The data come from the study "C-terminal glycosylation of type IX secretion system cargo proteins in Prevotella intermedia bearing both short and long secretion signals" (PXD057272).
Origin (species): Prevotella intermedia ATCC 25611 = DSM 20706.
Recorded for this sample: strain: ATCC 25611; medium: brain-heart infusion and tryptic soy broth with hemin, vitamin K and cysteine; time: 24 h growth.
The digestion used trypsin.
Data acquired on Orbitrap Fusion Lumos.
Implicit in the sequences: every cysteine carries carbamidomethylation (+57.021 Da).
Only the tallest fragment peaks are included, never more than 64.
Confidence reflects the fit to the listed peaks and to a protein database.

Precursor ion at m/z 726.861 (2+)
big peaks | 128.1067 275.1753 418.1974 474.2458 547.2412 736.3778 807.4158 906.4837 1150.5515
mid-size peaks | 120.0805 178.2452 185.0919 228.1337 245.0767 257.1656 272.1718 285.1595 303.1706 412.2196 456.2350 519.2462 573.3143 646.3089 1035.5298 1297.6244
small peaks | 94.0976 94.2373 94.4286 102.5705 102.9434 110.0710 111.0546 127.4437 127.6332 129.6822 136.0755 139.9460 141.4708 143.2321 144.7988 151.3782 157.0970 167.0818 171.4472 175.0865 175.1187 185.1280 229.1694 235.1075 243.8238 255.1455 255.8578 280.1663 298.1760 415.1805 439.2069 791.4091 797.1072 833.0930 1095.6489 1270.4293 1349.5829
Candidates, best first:
* (+42.01)-KDFNLDFLNER | 45%
Marked peaks: [(1150.55, "y9-NH3"), (418.20, "y3"), (906.48, "y7"), (547.24, "b4"), (1035.53, "b8"), (120.08, "immonium F"), (175.12, "y1")]